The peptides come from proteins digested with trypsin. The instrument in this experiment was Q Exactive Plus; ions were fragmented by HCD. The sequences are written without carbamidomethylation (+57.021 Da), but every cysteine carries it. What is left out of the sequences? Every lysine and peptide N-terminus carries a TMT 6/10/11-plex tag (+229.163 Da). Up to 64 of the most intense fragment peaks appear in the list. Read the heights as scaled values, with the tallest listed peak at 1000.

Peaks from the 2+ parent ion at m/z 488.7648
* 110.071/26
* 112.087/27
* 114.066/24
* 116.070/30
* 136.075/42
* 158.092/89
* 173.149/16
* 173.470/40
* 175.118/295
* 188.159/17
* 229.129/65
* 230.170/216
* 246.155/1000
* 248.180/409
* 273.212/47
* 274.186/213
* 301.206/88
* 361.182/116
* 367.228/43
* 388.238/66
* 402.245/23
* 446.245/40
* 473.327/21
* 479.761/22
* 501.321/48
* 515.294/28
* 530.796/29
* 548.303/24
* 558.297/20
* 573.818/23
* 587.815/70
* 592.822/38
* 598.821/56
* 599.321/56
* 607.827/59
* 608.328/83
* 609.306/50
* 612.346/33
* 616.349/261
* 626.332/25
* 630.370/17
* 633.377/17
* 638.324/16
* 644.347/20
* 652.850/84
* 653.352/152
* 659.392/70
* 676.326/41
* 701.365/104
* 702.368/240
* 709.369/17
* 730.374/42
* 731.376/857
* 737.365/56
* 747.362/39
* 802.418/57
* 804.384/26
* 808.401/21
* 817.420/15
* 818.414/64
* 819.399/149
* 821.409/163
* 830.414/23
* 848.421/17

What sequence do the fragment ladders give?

The precursor ion at m/z 488.7648 carries charge 2+, so its neutral mass is 975.515 Da.

Start at 19.018 (water plus a proton) and follow the y series from the C-terminus:
y1 175.118: +156.100 = R
y2 246.155: +71.037 = A
y3 361.182: +115.027 = D
y 676.326: +315.144 = a gap of unknown composition
Subtracting the last y ion from MH+: 300.20 = A with the terminal +229.16

From a start of one proton (1.007), the b ions read from the N-terminal end:
b1 301.206: +300.199 = A with the terminal +229.16
b2 388.238: +87.032 = S
b3 501.321: +113.083 = L/I
b4 616.349: +115.028 = D
b5 731.376: +115.027 = D
b6 802.418: +71.042 = A
From the final b ion to the full peptide (MH+, water subtracted): 156.09 = R

The matching sequence is ASLDDAR, which has a calculated mass of 975.519 Da. The steps do not tell L from I, so the letters chosen there are not shown by the ladders.

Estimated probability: 99%
Peaks accounted for: 112.09 imm R-NH3 | 158.09 y1-NH3 | 175.12 y1 | 229.13 y2-NH3 | 230.17 whole tag | 246.16 y2 | 273.21 a1 | 301.21 b1 | 361.18 y3 | 388.24 b2 | 473.33 a3 | 479.76 precursor-H2O 2+ | 501.32 b3 | 616.35 b4 | 676.33 y6 | 731.38 b5 | 802.42 b6